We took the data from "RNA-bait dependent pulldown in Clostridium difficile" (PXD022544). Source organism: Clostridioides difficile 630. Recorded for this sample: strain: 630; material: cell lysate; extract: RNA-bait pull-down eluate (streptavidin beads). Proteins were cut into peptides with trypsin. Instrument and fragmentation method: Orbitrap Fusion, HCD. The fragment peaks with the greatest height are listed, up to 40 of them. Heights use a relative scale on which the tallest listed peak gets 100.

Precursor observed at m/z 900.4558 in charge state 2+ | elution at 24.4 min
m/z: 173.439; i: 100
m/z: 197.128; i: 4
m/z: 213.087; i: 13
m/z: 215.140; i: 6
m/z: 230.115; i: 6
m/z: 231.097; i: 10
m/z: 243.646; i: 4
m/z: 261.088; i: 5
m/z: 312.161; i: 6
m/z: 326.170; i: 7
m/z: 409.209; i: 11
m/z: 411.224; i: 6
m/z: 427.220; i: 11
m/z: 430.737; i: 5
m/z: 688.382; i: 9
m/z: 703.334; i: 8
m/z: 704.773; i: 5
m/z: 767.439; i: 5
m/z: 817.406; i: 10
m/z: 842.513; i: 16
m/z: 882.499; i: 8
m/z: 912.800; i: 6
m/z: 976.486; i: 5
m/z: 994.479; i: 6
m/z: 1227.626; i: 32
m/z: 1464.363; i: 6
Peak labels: {"y6": 817.406, "y10": 1227.626, "b2 +ET": 231.097, "b2-H2O": 213.087, "b3-H2O": 326.170, "b4-H2O": 427.220, "internal PVDV": 411.224, "internal PVDVEY": 703.334}
Best hit: ETITQPVDVEYKYSK
ID confidence: 60%
Measured neutral mass: 1798.897 Da